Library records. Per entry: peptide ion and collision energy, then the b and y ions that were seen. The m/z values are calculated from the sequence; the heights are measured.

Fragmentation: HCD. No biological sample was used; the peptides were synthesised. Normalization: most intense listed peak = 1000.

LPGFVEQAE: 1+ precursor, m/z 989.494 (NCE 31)
211.144:280 <b(2)>;
268.166:340 <b(3)>;
347.156:160 <y(3)>;
415.234:1000 <b(4)>;
514.302:740 <b(5)>;
643.345:880 <b(6)>;
771.404:540 <b(7)>;
842.441:300 <b(8)>;
876.410:890 <y(8)>

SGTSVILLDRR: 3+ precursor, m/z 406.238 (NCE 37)
145.061:350 <b(2)>;
166.114:740 <y(2)^2>;
175.119:1000 <y(1)>;
223.627:60 <y(3)^2>;
246.108:90 <b(3)>;
280.169:90 <y(4)^2>;
331.220:610 <y(2)>;
336.711:350 <y(5)^2>;
393.253:730 <y(6)^2>;
442.787:380 <y(7)^2>;
446.247:80 <y(3)>;
486.303:440 <y(8)^2>;
536.827:90 <y(9)^2>;
559.331:100 <y(4)>;
565.338:100 <y(10)^2>;
672.415:120 <y(5)>;
785.499:40 <y(6)>

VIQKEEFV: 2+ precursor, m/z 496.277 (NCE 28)
118.086:310 <y(1)>;
213.160:450 <b(2)>;
265.155:200 <y(2)>;
341.218:80 <b(3)>;
364.203:40 <b(6)^2>;
390.200:20 <y(6)^2>;
394.197:10 <y(3)>;
437.737:40 <b(7)^2>;
446.742:140 <y(7)^2>;
469.313:20 <b(4)>;
523.240:20 <y(4)>;
598.356:60 <b(5)>;
651.335:320 <y(5)>;
727.398:390 <b(6)>;
779.393:1000 <y(6)>;
874.467:280 <b(7)>;
892.477:230 <y(7)>

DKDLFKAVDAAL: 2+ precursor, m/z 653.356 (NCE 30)
132.102:750 <y(1)>;
203.139:1000 <y(2)>;
244.129:530 <b(2)>;
274.176:80 <y(3)>;
359.156:710 <b(3)>;
389.203:90 <y(4)>;
409.724:70 <b(7)^2>;
459.258:160 <b(8)^2>;
472.240:510 <b(4)>;
488.271:30 <y(5)>;
516.772:380 <b(9)^2>;
552.290:820 <b(10)^2>;
587.809:950 <b(11)^2>;
595.843:200 <y(11)^2>;
619.309:580 <b(5)>;
687.404:340 <y(7)>;
747.404:280 <b(6)>;
818.441:370 <b(7)>;
834.472:500 <y(8)>;
917.509:460 <b(8)>;
947.556:210 <y(9)>;
1032.536:340 <b(9)>;
1062.583:500 <y(10)>;
1103.573:560 <b(10)>;
1174.610:520 <b(11)>

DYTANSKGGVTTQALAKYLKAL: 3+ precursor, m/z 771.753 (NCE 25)
203.139:1000 <y(2)>;
279.098:1000 <b(2)>;
331.234:667 <y(3)>;
380.145:667 <b(3)>;
662.312:333 <b(13)^2>;
697.831:1000 <b(14)^2>;
735.476:667 <y(6)>;
767.454:667 <y(15)^2>;
806.513:1000 <y(7)>;
831.501:333 <y(16)^2>;
875.017:667 <y(17)^2>;
919.598:667 <y(8)>;
932.039:667 <y(18)^2>;
967.557:333 <y(19)^2>;
990.635:667 <y(9)>;
992.013:1000 <b(19)^2>;
993.464:667 <b(10)>;
1018.081:1000 <y(20)^2>;
1056.060:667 <b(20)^2>

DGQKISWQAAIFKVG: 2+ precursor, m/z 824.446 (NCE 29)
173.056:50 <b(2)>;
175.108:60 <y(2)>;
301.114:360 <b(3)>;
303.203:520 <y(3)>;
429.209:240 <b(4)>;
450.271:530 <y(4)>;
472.235:120 <b(8)^2>;
507.754:280 <b(9)^2>;
542.293:640 <b(5)>;
543.272:430 <b(10)^2>;
563.355:100 <y(5)>;
599.814:100 <b(11)^2>;
629.325:170 <b(6)>;
634.392:120 <y(6)>;
673.349:80 <b(12)^2>;
674.393:210 <y(12)^2>;
705.429:130 <y(7)>;
737.396:60 <b(13)^2>;
738.422:60 <y(13)^2>;
766.933:380 <y(14)^2>;
786.930:1000 <b(14)^2>;
815.405:310 <b(7)>;
833.488:80 <y(8)>;
943.463:120 <b(8)>;
1014.500:110 <b(9)>;
1019.567:100 <y(9)>;
1085.537:360 <b(10)>;
1106.599:450 <y(10)>;
1198.621:530 <b(11)>;
1219.683:240 <y(11)>;
1345.690:230 <b(12)>